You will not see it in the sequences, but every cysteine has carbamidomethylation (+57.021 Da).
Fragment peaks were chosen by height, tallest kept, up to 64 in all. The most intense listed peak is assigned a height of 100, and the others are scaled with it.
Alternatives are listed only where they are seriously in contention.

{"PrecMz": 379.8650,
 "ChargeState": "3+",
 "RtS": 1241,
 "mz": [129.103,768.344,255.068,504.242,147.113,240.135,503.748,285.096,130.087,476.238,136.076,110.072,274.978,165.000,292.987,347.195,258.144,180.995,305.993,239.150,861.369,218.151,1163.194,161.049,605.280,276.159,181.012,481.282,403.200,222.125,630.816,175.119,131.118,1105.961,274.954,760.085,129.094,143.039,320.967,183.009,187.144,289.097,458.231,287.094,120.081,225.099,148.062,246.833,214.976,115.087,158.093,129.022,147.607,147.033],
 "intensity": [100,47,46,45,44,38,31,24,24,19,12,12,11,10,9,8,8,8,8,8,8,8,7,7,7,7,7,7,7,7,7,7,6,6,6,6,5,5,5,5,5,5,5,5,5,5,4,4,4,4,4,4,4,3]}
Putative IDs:
1. IQKYEEAEK	firm
Modifications: none; Theoretical neutral mass: 1136.5714 Da; Precursor mass error: +1.6 ppm; Source protein: RNA polymerase II-associated protein 3 (RPAP3, Q9H6T3); Location: 329-337; Neutral mass: 1136.573 Da; Order not shown by the fragments: I1-K3
Explained peaks: 147.113 -> y_1, 276.159 -> y_2, 347.195 -> y_3, 476.238 -> y_4, 605.280 -> y_5, 768.344 -> y_6, 129.103 -> y_1-H2O, 130.087 -> y_1-NH3, 258.144 -> y_2-H2O, 458.231 -> y_4-H2O, 503.748 -> y_8-H2O^2, 504.242 -> y_8-NH3^2, 136.076 -> imm Y

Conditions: The origin of the sample is Homo sapiens. Peptides were produced with trypsin as the protease. The fragments were produced by HCD.